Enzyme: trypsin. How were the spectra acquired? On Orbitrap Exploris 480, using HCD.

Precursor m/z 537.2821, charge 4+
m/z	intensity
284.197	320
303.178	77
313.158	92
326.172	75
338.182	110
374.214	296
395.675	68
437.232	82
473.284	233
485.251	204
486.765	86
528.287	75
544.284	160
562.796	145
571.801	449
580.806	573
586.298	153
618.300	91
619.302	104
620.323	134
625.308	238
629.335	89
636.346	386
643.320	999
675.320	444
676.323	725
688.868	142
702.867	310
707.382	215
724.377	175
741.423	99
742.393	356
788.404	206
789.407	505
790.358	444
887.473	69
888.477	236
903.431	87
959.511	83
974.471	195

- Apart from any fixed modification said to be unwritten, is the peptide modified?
  No.

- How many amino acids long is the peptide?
  A total of 19 residues.

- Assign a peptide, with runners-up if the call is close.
  * PVEKPGHQVTSPFVGTFYR, probability 0.99

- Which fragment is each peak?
  y5+	643.320
b11++	580.806
b11-H2O++	571.801
y6+	742.393
b13++	702.867
y5-H2O+	625.308
y3+	485.251
y6-H2O+	724.377
y4+	586.298
b12-H2O++	620.323
y2+	338.182
y5-H2O++	313.158
b12++	629.335
b9++	486.765
b8++	437.232
b3+	326.172
b10-H2O++	528.287

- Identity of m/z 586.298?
  m/z 586.298 = y4+; the last 4 residues (TFYR), charge 1+.

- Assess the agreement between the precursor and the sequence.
  The theoretical value, m/z 537.2825, yields a relative error of -0.7 ppm.

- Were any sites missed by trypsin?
  None were missed.

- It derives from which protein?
  Biotin carboxyl carrier protein of acetyl-CoA carboxylase (BHS09_28860, A0AAE6KUQ6), residues 116 to 134 (not unique: other genes encoding it, 1).